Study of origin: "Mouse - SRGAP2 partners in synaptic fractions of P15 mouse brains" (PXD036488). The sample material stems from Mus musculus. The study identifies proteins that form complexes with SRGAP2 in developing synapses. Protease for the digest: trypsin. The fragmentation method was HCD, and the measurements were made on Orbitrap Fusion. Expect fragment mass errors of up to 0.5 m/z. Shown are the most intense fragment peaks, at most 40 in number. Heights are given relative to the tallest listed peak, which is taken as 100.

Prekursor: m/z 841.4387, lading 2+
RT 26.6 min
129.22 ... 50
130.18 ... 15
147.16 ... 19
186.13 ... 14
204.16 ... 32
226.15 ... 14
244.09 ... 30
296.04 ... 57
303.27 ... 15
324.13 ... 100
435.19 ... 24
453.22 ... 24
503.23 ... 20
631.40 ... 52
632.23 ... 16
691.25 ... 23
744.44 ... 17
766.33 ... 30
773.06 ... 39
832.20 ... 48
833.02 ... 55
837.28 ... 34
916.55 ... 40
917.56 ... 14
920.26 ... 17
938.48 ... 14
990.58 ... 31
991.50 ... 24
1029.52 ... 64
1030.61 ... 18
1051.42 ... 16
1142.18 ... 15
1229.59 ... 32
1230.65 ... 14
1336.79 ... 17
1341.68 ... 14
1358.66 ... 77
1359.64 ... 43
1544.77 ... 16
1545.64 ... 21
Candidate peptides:
  HWEAELATLKGNNAK - 0.99
Mods: none
Precursor mass error: +2.7 ppm
Share of listed intensity explained: 75%
Neutral mass: 1680.863 Da
Stretches of unproven order: A4-E5, G11-A14
Assigned peaks:
y1	147.16
y5	503.23
y6	631.40
y7	744.44
y9	916.55
y10	1029.52
y12	1229.59
y13	1358.66
y14	1544.77
y14++	773.06
b2	324.13
b3	453.22
b6	766.33
b7	837.28
b8	938.48
b9	1051.42
y1-H2O	129.22
y13-NH3	1341.68
b3-H2O	435.19
b8-H2O	920.26
a2	296.04
precursor-H2O++	832.20
y6 isotope	632.23
y9 isotope	917.56
y10 isotope	1030.61
y12 isotope	1230.65
y13 isotope	1359.64